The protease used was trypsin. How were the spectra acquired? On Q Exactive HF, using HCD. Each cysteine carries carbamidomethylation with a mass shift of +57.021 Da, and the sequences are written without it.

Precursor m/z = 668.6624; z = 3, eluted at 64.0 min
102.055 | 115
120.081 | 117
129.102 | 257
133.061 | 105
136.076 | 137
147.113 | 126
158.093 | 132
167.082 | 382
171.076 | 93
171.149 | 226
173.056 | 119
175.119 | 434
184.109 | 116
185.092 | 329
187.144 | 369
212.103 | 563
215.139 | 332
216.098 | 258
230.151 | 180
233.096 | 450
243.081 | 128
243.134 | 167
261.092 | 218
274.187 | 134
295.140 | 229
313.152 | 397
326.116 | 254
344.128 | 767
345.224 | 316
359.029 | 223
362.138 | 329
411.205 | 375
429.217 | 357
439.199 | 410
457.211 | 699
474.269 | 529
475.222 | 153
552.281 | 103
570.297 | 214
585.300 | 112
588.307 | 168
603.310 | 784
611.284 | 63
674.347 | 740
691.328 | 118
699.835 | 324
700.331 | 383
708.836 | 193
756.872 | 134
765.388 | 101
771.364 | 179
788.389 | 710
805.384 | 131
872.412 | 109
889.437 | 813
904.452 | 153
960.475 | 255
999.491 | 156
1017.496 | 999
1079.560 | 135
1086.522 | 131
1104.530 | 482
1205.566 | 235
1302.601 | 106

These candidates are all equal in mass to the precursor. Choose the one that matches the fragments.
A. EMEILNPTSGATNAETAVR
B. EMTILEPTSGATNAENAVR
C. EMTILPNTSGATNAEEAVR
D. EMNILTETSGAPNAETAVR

C

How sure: 99%
Matched peaks:
y1 175.12
y2 274.19
y3 345.22
y4 474.27
y5 603.31
y6 674.35
y7 788.39
y8 889.44
y9 960.48
y10 1017.50
y11 1104.53
y12 1205.57
y14++ 708.84
y15++ 765.39
b2 261.09
b3 362.14
b4 475.22
b5 588.31
y1-NH3 158.09
y5-H2O 585.30
y7-NH3 771.36
y8-NH3 872.41
y10-H2O 999.49
y11-H2O 1086.52
y13-NH3 1302.60
y14-H2O++ 699.84
y14-NH3++ 700.33
y15-NH3++ 756.87
b2-H2O 243.08
b3-H2O 344.13
b4-H2O 457.21
b5-H2O 570.30
a1 102.06
a2 233.10
internal-PN-CO 184.11
internal-TI-CO 187.14
internal-PN 212.10
internal-TI 215.14
internal-NT 216.10
internal-PNT-H2O 295.14
internal-PNT 313.15